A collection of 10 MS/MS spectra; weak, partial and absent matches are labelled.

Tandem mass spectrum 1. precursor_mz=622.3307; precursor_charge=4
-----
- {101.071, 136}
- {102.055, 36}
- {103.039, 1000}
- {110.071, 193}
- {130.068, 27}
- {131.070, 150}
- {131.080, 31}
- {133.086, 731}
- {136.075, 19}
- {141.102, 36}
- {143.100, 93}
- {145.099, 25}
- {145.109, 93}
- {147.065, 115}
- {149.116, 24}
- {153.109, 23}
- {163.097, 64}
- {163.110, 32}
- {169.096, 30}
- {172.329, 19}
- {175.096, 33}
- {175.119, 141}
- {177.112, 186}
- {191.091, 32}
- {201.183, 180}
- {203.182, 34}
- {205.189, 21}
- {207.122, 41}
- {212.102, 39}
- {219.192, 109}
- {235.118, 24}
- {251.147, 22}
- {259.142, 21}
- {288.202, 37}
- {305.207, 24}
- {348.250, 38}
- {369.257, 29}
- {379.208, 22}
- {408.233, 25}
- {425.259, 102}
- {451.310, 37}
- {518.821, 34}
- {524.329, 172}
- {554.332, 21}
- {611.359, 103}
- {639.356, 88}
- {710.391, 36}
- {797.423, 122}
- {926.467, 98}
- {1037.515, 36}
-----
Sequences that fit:
  [iTRAQ8plex]-K[iTRAQ8plex]MS[Phospho]VANIQESADVHLR, probability 99%
Mods: an iTRAQ 8-plex tag on the N-terminus, an iTRAQ 8-plex tag on K1 and phosphorylation on S3
Precursor error: -1.5 ppm
Share of listed intensity explained: 28%
Peaks accounted for: y1 = 175.119 | y2 = 288.202 | y3 = 425.259 | y4 = 524.329 | y5 = 639.356 | y6 = 710.391 | y7 = 797.423 | y8 = 926.467 | b1 2+ = 369.257 | y3-NH3 = 408.233 | b4-H3PO4 2+ = 518.821 | b6-H3PO4 2+ = 611.359 | Q immonium = 101.071 | E immonium = 102.055 | H immonium = 110.071

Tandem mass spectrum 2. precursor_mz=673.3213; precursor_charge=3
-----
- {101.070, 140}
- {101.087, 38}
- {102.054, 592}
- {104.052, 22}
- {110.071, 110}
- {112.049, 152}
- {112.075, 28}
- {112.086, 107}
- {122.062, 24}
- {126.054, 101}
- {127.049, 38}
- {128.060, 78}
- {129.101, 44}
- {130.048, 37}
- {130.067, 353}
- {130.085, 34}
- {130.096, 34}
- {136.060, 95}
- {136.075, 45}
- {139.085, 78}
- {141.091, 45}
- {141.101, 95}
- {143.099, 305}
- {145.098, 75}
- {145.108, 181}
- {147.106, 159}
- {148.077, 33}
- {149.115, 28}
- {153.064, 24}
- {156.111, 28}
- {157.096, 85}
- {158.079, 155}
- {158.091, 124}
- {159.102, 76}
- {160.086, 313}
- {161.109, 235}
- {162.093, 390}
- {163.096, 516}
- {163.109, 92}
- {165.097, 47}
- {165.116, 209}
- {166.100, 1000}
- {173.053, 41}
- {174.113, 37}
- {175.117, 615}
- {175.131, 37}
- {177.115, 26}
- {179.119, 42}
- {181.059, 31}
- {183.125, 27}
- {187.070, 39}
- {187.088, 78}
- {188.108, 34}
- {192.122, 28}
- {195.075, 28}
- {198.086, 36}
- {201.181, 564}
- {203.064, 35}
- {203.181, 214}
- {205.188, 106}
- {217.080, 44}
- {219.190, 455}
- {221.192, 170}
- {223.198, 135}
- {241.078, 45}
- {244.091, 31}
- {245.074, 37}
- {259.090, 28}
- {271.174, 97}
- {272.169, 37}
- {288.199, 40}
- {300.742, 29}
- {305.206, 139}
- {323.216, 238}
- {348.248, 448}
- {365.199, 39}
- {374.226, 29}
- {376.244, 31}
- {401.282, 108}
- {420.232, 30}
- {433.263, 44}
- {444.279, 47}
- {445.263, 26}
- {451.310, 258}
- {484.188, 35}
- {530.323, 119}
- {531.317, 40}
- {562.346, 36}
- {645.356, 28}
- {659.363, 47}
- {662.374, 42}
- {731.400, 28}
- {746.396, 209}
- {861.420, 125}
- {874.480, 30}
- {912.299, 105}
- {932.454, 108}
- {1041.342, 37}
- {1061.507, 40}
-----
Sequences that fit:
  [iTRAQ8plex]-RSNS[Phospho]QEADSEELLR, probability 90%
Mods: an iTRAQ 8-plex tag on the N-terminus and phosphorylation on S4
Precursor error: +0.0 ppm
Share of listed intensity explained: 23%
Peaks accounted for: y1 = 175.117 | y2 = 288.199 | y3 = 401.282 | y4 = 530.323 | y5 = 659.363 | y6 = 746.396 | y7 = 861.420 | y8 = 932.454 | y9 = 1061.507 | b3 = 662.374 | y1-NH3 = 158.091 | y2-NH3 = 271.174 | b2-NH3 = 531.317 | b3-NH3 = 645.356 | b4-H3PO4 = 731.400 | Q immonium = 101.070 | E immonium = 102.054 | R-NH3 immonium = 112.086 | whole tag = 305.206

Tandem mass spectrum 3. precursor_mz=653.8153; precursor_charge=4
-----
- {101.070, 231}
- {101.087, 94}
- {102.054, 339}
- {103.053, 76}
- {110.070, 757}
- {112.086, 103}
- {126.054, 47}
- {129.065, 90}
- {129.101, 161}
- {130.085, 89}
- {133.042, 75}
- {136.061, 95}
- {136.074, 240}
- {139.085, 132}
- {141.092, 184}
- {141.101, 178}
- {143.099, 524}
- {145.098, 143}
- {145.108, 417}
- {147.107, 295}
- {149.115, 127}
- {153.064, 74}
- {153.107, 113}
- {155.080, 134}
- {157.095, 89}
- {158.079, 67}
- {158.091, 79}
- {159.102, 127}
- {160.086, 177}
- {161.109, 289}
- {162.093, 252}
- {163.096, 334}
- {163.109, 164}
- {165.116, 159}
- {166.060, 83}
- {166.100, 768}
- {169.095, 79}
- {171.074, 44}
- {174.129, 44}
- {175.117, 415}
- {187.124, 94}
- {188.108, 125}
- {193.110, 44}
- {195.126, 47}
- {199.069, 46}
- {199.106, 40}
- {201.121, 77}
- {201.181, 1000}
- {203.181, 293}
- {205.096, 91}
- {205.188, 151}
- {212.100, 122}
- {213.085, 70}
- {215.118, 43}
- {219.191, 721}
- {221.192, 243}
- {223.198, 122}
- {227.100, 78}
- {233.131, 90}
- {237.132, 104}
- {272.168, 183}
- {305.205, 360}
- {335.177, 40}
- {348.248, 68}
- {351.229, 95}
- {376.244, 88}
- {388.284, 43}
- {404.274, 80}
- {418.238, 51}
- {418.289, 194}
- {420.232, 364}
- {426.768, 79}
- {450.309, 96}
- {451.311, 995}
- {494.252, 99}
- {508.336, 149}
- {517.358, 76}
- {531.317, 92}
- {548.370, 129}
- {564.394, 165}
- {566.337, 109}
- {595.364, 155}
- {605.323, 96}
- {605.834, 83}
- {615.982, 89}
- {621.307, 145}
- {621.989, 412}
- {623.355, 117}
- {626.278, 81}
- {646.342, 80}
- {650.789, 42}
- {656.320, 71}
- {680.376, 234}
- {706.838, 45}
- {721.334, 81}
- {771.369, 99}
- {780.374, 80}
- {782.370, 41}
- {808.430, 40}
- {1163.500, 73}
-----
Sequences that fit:
  [iTRAQ8plex]-DARPSSS[Phospho]PSASTEFGAGGDK[iTRAQ8plex], probability 60%
  [iTRAQ8plex]-DARPSS[Phospho]SPSASTEFGAGGDK[iTRAQ8plex], probability 15%
  [iTRAQ8plex]-DARPS[Phospho]SSPSASTEFGAGGDK[iTRAQ8plex], probability 10%
  other, probability 15%
The site of the modification is ambiguous.
Peaks accounted for (top candidate): y1 = 451.311 | y2 = 566.337 | y3 = 623.355 | y4 = 680.376 | y6 = 808.430 | b1 = 420.232 | y12-H2O 2+ = 706.838 | b7-H3PO4 2+ = 494.252 | b9-H2O 2+ = 626.278 | b13-H3PO4 2+ = 780.374 | E immonium = 102.054 | R-NH3 immonium = 112.086 | whole tag = 305.205

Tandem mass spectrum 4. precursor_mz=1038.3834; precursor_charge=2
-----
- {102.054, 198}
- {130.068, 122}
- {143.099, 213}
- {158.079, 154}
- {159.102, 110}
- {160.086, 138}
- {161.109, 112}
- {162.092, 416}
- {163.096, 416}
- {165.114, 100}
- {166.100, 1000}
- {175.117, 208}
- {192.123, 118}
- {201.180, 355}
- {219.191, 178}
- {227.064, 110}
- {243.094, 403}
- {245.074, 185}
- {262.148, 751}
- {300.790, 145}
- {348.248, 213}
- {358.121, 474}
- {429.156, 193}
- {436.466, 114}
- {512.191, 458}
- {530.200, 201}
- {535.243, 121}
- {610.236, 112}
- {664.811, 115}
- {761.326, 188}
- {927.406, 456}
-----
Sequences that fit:
  [Acetyl]-AEDATMETC[Carbamidomethyl]PS[Phospho]PETGDSR, probability 90%
Mods: acetylation on the N-terminus, carbamidomethylation on C9 and phosphorylation on S11
Precursor error: +1.2 ppm
Share of listed intensity explained: 49%
Peaks accounted for: y1 = 175.117 | y2 = 262.148 | y5 = 535.243 | y7 = 761.326 | b2 = 243.094 | b3 = 358.121 | b4 = 429.156 | b5 = 530.200 | y9-H3PO4 = 927.406 | b5-H2O = 512.191 | internal ED-H2O = 227.064 | internal ED = 245.074 | E immonium = 102.054

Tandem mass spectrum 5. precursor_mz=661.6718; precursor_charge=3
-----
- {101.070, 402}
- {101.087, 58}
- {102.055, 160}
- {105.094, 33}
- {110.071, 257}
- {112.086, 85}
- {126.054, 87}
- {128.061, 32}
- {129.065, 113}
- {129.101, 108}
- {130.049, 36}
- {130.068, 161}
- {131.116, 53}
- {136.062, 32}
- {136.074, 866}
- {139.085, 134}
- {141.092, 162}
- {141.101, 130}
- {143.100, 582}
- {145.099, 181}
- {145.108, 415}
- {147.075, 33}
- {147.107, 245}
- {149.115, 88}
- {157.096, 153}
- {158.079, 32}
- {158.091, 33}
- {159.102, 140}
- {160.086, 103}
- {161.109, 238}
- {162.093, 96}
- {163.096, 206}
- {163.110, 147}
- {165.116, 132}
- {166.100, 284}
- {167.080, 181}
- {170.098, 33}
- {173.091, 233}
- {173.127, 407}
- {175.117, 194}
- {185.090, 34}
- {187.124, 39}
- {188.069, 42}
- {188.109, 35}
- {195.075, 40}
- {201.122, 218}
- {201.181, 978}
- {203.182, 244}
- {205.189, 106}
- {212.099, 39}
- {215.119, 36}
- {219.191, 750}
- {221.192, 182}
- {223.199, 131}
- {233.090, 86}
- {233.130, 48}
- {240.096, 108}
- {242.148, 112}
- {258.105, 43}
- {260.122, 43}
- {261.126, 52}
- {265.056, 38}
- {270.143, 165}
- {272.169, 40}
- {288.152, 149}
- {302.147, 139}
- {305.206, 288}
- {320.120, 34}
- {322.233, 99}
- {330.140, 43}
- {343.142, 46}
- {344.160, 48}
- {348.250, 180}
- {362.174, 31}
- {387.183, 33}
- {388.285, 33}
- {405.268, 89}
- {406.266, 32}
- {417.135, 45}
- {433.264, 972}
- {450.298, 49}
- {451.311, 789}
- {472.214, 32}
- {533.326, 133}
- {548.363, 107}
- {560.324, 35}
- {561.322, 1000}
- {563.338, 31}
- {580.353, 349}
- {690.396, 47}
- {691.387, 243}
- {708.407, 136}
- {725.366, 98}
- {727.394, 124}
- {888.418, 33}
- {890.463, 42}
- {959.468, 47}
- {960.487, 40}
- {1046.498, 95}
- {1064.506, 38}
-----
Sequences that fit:
  [iTRAQ8plex]-QQPS[Phospho]YSSLQEK[iTRAQ8plex], probability 60%
  [iTRAQ8plex]-QQPSYS[Phospho]SLQEK[iTRAQ8plex], probability 25%
  [iTRAQ8plex]-QQPSYSS[Phospho]LQEK[iTRAQ8plex], probability 10%
The site of the modification is ambiguous.
Peaks accounted for (top candidate): y1 = 451.311 | y2 = 580.353 | y3 = 708.407 | b1 = 433.264 | b2 = 561.322 | y3-H2O = 690.396 | y3-NH3 = 691.387 | b4-H3PO4 = 727.394 | b7-H3PO4 = 1064.506 | a1 = 405.268 | a2 = 533.326 | internal SSL = 288.152 | Q immonium = 101.070 | E immonium = 102.055 | Y immonium = 136.074 | whole tag = 305.206

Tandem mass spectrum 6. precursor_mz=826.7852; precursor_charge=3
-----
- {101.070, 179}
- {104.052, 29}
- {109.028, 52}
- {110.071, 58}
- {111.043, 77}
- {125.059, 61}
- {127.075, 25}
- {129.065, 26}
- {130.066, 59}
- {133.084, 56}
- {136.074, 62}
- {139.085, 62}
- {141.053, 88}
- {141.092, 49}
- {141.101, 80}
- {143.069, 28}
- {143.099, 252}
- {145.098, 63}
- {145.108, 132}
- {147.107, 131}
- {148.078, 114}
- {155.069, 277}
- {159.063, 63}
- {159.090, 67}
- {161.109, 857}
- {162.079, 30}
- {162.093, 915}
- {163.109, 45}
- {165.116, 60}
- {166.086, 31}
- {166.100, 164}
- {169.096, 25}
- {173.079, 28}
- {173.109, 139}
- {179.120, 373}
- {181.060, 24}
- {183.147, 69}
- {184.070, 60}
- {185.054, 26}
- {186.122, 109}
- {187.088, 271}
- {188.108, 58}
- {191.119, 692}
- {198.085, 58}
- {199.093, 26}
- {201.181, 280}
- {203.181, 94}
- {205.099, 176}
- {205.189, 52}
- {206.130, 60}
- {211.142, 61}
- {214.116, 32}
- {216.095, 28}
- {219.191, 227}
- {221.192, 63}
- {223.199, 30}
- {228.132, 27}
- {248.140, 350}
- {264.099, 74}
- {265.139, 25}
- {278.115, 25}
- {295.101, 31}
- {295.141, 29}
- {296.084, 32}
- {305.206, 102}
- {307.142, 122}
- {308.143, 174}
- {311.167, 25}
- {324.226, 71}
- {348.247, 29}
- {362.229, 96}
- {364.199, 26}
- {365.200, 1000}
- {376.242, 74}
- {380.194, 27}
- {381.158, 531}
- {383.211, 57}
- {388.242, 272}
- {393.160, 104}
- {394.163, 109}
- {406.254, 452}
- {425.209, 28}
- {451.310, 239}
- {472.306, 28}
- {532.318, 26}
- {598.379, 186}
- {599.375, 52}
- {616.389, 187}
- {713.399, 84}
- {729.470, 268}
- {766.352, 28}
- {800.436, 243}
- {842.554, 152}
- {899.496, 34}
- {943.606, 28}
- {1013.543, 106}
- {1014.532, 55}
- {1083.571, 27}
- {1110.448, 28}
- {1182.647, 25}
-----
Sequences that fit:
  [iTRAQ8plex]-TPLLLTNS[Phospho]QINVSDFK[iTRAQ8plex], probability 85%
  other, probability 15%
Mods: an iTRAQ 8-plex tag on the N-terminus, phosphorylation on S8 and an iTRAQ 8-plex tag on K16
Precursor error: -2.2 ppm
Share of listed intensity explained: 17%
Peaks accounted for: y1 = 451.310 | y2 = 598.379 | y3 = 713.399 | y4 = 800.436 | y5 = 899.496 | y6 = 1013.543 | b1 = 406.254 | b3 = 616.389 | b4 = 729.470 | b5 = 842.554 | b6 = 943.606 | Q immonium = 101.070 | whole tag = 305.206

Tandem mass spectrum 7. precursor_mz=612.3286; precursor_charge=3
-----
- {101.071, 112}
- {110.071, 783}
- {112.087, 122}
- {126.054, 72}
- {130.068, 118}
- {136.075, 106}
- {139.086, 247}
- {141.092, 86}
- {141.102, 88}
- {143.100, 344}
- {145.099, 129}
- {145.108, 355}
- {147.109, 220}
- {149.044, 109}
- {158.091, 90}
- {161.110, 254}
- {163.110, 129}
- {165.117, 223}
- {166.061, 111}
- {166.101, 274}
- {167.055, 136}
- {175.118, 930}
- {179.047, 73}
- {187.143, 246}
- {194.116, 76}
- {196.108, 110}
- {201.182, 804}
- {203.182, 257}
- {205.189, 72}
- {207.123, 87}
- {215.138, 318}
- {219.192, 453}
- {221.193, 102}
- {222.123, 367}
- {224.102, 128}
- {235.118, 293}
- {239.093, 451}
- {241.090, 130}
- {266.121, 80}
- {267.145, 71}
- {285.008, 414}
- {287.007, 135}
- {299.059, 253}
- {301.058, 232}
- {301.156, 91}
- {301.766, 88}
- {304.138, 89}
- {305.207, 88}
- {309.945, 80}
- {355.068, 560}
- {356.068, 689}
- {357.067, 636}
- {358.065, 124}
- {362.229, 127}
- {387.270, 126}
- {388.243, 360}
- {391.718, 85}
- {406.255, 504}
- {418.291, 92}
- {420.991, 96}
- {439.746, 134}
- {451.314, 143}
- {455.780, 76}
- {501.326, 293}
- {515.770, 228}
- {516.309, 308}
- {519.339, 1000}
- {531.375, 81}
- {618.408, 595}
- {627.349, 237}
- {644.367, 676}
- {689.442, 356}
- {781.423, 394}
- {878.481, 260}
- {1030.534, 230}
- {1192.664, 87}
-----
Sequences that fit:
  [iTRAQ8plex]-TLVATS[Phospho]PHQEIVR, probability 90%
  [iTRAQ8plex]-TLVAT[Phospho]SPHQEIVR, probability 5%
The site of the modification is ambiguous.
Mods: an iTRAQ 8-plex tag on the N-terminus and phosphorylation on S6
Precursor error: -0.9 ppm
Share of listed intensity explained: 36%
Peaks accounted for (top candidate): y1 = 175.118 | y3 = 387.270 | y4 = 516.309 | y5 = 644.367 | y6 = 781.423 | y7 = 878.481 | y7 2+ = 439.746 | b1 = 406.255 | b2 = 519.339 | b3 = 618.408 | b4 = 689.442 | y1-NH3 = 158.091 | y5-NH3 = 627.349 | b2-H2O = 501.326 | Q immonium = 101.071 | H immonium = 110.071 | R-NH3 immonium = 112.087

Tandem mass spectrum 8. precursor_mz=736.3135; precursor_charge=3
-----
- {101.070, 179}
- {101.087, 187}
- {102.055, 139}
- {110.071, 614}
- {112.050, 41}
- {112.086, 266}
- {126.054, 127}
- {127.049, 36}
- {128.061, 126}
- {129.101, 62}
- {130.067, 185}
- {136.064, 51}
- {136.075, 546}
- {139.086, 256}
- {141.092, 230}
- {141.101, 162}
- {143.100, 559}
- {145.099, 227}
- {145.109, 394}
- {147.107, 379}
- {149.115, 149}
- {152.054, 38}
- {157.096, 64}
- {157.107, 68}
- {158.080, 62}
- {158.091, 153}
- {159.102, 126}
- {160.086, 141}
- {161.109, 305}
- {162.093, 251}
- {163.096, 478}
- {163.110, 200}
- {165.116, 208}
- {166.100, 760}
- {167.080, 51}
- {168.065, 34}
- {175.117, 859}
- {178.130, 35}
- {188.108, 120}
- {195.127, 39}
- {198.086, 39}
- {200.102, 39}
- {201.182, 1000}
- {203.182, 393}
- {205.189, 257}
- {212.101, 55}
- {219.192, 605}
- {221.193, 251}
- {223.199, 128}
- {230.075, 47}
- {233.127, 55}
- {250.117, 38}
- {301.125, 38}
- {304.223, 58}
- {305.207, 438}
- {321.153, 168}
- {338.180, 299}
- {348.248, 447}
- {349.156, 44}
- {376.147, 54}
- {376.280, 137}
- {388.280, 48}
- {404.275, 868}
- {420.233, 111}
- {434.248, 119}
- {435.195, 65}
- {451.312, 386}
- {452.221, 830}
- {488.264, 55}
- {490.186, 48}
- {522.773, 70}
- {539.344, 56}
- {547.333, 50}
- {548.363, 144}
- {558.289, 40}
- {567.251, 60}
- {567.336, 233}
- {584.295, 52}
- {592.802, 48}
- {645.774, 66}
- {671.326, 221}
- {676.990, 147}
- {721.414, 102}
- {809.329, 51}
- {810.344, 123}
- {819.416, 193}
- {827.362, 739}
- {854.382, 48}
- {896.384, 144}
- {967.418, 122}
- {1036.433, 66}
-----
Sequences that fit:
  [iTRAQ8plex]-VYHDRS[Phospho]AS[Phospho]PYDNYR, probability 99%
Mods: an iTRAQ 8-plex tag on the N-terminus, phosphorylation on S6 and phosphorylation on S8
Precursor error: -0.1 ppm
Share of listed intensity explained: 37%
Peaks accounted for: y1 = 175.117 | y2 = 338.180 | y3 = 452.221 | y4 = 567.251 | y6 = 827.362 | b1 = 404.275 | b2 = 567.336 | b4 = 819.416 | b5 2+ = 488.264 | y1-H2O = 157.107 | y1-NH3 = 158.091 | y2-NH3 = 321.153 | y3-NH3 = 435.195 | y6-NH3 = 810.344 | y7-H3PO4 = 896.384 | y8-H3PO4 = 967.418 | y10-H3PO4 2+ = 645.774 | b6-H3PO4 2+ = 522.773 | b7-H3PO4 2+ = 558.289 | a1 = 376.280 | a2 = 539.344 | internal PYD = 376.147 | internal PYDN = 490.186 | H immonium = 110.071 | R-NH3 immonium = 112.086 | Y immonium = 136.075

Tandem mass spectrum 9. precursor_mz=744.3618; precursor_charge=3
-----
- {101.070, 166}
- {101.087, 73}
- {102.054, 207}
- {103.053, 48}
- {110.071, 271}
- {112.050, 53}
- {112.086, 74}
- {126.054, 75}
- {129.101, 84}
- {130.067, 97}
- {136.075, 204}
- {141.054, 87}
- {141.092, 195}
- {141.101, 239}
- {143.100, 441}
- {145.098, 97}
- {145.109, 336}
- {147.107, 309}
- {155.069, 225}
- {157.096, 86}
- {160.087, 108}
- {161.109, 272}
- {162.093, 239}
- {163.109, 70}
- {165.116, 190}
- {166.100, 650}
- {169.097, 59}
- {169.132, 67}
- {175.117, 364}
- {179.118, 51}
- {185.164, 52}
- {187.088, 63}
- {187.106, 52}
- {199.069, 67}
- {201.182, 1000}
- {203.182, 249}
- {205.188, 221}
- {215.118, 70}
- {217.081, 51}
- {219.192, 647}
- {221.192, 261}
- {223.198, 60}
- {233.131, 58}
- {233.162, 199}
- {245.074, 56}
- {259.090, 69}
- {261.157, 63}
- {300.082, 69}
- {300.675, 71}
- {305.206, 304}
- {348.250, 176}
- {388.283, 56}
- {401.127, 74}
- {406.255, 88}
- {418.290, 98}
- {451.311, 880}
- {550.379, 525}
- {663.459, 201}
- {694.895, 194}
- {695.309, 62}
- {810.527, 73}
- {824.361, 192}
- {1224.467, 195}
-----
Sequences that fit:
  [iTRAQ8plex]-TC[Carbamidomethyl]EET[Phospho]DSDVFLVK[iTRAQ8plex], probability 50%
  [iTRAQ8plex]-TC[Carbamidomethyl]EETDS[Phospho]DVFLVK[iTRAQ8plex], probability 50%
The site of the modification is ambiguous.
Peaks accounted for (top candidate): y1 = 451.311 | y2 = 550.379 | y3 = 663.459 | y4 = 810.527 | b1 = 406.255 | b4 = 824.361 | E immonium = 102.054 | whole tag = 305.206

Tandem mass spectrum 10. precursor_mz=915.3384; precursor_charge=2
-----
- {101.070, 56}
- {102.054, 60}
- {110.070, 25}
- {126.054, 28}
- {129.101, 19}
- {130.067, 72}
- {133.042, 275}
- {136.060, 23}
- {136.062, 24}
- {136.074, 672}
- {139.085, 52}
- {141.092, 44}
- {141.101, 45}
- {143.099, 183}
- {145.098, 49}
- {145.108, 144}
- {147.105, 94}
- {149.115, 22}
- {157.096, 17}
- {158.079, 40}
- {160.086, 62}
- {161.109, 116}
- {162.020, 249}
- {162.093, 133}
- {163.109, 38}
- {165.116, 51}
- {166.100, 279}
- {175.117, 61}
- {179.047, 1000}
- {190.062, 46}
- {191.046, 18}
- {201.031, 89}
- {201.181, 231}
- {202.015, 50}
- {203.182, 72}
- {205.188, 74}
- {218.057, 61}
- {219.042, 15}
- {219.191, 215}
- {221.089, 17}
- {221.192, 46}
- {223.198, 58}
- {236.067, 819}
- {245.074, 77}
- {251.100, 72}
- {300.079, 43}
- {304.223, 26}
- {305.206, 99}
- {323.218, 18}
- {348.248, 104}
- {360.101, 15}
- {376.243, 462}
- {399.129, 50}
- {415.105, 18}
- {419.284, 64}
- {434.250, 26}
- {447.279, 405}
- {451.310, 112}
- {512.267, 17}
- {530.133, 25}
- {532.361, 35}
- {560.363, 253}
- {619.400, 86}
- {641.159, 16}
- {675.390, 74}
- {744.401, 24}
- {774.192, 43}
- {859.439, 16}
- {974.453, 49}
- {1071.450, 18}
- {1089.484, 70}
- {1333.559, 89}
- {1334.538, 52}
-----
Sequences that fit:
  [iTRAQ8plex]-AAIDS[Phospho]DDDEDYGC[Carbamidomethyl], probability 99%
Mods: an iTRAQ 8-plex tag on the N-terminus, phosphorylation on S5 and carbamidomethylation on C13
Precursor error: -1.7 ppm
Share of listed intensity explained: 57%
Peaks accounted for: y1 = 179.047 | y2 = 236.067 | y3 = 399.129 | b1 = 376.243 | b2 = 447.279 | b3 = 560.363 | b4 = 675.390 | y2-H2O = 218.057 | b5-H3PO4 = 744.401 | b6-H3PO4 = 859.439 | b7-H3PO4 = 974.453 | b8-H3PO4 = 1089.484 | b10-H3PO4 = 1333.559 | a1 = 348.248 | a2 = 419.284 | internal YG = 221.089 | internal DE = 245.074 | internal DDE = 360.101 | E immonium = 102.054 | C(cam) immonium = 133.042 | Y immonium = 136.074

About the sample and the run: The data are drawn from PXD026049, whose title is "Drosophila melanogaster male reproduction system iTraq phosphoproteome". The origin of the sample is Drosophila melanogaster. The study asks how Wolbachia (wMel) infection changes the phosphoproteome of the male reproductive system of Drosophila melanogaster, in relation to spermatogenesis. Male reproductive systems from Wolbachia-infected flies and uninfected (Wolbachia-free) flies were compared in three biological replicates each using iTRAQ labelling and phosphopeptide enrichment. Male reproductive systems (testis, accessory gland, ejaculatory duct and bulb) dissected; proteins extracted, digested, iTRAQ-labelled, phosphopeptides enriched with TiO2; LC-MS/MS on Q Exactive HF. The sample: material: male reproductive system (testis, accessory gland, ejaculatory duct, ejaculatory bulb); extract: TiO2 phosphopeptide enrichment; mixed conditions: Wolbachia wMel-infected and uninfected males, 3 replicates each. Enzymatic digestion was performed using trypsin. Recorded with HCD fragmentation (instrument: Q Exactive HF).